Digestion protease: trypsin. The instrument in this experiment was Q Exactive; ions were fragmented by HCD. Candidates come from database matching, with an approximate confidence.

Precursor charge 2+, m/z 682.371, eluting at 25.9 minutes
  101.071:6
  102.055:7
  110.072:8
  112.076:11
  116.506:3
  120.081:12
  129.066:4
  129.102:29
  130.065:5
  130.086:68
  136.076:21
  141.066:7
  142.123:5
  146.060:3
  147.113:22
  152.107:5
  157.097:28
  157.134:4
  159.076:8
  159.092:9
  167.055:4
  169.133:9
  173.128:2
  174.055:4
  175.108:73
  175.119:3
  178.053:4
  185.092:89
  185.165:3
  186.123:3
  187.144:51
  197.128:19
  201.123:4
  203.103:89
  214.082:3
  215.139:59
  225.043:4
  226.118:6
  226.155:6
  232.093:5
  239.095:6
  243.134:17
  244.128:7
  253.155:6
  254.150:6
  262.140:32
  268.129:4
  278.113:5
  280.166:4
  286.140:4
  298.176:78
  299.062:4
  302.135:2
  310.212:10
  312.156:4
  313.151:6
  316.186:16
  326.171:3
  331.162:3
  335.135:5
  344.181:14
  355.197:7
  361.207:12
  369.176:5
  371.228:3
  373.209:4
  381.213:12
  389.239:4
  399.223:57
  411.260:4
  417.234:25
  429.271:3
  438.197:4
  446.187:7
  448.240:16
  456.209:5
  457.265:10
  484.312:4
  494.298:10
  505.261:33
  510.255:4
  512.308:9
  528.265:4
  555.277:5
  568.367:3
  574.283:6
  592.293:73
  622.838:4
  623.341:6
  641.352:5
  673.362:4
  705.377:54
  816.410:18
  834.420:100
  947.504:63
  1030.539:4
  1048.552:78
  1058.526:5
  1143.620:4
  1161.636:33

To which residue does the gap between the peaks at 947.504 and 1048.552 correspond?
The spacing of 101.048 matches threonine (T), whose residue mass is 101.048.

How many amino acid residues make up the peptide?
The peptide has 13 residues.

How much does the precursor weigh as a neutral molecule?
The calculation (m/z − 1.00728) × 2 returns 1362.727 Da.

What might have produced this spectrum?
TTLTIEISGSVDK (99%)

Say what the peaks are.
  102.055 imm. E
  129.102 y1-H2O
  130.086 y1-NH3
  147.113 y1
  173.128 internal-IS-CO
  175.108 a2
  185.092 b2-H2O
  187.144 internal-TL-CO
  197.128 internal-TL-H2O
  201.123 internal-IS
  203.103 b2
  214.082 internal-SGS-H2O
  215.139 internal-TL
  232.093 internal-SGS
  243.134 internal-IE
  244.128 y2-H2O
  262.140 y2
  298.176 b3-H2O
  302.135 internal-SVD
  316.186 b3
  331.162 internal-SGSV
  344.181 y3-NH3
  361.207 y3
  389.239 a4
  399.223 b4-H2O
  417.234 b4
  429.271 internal-TLTI
  448.240 y4
  457.265 internal-LTIE
  505.261 y5
  512.308 b5-H2O
  574.283 y6-H2O
  592.293 y6
  622.838 y12-H2O^2+
  641.352 b6-H2O
  673.362 precursor-H2O^2+
  705.377 y7
  816.410 y8-H2O
  834.420 y8
  947.504 y9
  1030.539 y10-H2O
  1048.552 y10
  1143.620 y11-H2O
  1161.636 y11

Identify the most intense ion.
The signal at m/z 834.420 is annotated y8: the last 8 residues (EISGSVDK), charge 1+.